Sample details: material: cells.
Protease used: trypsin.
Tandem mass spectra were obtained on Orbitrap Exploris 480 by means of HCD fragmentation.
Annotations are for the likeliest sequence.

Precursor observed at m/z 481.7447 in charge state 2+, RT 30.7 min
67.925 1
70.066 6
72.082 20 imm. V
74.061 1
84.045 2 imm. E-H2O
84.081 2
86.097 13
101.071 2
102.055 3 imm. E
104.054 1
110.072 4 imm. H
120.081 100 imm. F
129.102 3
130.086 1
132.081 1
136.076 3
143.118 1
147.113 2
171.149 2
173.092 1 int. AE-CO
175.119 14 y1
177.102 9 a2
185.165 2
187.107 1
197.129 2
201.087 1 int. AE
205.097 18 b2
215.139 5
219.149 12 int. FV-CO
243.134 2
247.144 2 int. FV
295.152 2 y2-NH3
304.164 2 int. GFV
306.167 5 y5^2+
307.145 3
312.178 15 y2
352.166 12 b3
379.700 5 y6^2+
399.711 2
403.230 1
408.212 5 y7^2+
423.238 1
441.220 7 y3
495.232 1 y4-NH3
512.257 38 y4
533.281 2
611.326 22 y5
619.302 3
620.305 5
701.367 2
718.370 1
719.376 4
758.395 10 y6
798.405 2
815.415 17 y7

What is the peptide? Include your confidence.
FGFVAEHR (prob. 99%)

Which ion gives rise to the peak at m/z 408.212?
m/z: 408.212 | Ion: y7^2+ | Description: the last 7 residues (GFVAEHR), charge 2+

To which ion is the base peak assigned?
Assignment for m/z 120.081: imm. F, i.e. the immonium ion of phenylalanine.

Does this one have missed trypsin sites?
None present.

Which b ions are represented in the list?
b2 and b3.